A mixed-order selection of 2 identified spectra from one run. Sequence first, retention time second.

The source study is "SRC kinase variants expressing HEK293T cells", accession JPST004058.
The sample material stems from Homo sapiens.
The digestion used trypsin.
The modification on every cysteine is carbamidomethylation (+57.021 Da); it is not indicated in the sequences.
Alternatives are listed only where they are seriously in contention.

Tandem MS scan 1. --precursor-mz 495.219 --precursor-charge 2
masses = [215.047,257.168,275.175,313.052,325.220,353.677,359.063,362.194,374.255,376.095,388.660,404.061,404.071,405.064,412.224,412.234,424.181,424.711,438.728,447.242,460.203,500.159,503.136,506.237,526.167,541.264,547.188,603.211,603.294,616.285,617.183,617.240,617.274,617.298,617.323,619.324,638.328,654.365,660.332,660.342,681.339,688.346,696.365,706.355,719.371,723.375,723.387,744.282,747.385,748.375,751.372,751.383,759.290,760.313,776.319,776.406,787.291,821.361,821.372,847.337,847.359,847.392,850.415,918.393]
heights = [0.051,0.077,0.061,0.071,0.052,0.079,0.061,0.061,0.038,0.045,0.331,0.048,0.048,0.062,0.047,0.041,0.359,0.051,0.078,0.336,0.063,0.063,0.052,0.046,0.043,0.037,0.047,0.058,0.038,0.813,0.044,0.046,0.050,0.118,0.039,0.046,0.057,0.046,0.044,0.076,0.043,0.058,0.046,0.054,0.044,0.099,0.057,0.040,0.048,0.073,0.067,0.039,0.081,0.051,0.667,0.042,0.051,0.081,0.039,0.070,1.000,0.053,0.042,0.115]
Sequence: AAACY(+79.97)VVR (prob. 99%)
Ions assigned: 388.660 = y5^2; 404.071 = int. CY(+79.97); 424.181 = y6^2; 503.136 = int. CY(+79.97)V; 616.285 = y4; 617.183 = b5; 759.290 = y5-NH3; 776.319 = y5; 847.359 = y6; 918.393 = y7
Retention time: 18.7 min

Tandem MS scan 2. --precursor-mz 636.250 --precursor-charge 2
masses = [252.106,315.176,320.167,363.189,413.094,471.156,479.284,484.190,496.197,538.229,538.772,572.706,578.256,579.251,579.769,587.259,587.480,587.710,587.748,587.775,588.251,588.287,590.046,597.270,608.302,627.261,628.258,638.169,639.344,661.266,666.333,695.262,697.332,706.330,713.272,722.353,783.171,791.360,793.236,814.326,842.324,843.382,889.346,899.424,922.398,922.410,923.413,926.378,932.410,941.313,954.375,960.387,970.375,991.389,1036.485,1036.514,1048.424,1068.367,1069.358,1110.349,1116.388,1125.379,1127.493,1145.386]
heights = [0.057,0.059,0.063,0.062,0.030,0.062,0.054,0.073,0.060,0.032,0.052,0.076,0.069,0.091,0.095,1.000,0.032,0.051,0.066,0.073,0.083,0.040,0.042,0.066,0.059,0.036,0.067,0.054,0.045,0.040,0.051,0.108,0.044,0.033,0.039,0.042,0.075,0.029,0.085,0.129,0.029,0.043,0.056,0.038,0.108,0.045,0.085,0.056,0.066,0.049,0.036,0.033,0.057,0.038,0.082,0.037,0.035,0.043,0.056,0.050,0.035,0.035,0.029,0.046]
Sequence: HNMS(+79.97)GGEFQGK (prob. 99%)
Ions assigned: 252.106 = b2; 587.259 = precursor-H3PO4^2; 608.302 = y5; 695.262 = b7-H3PO4; 722.353 = y7; 791.360 = y8-H3PO4; 793.236 = b7; 842.324 = b8-H3PO4; 889.346 = y8; 922.410 = y9-H3PO4; 970.375 = b9-H3PO4; 1068.367 = b9; 1125.379 = b10
Retention time: 16.0 min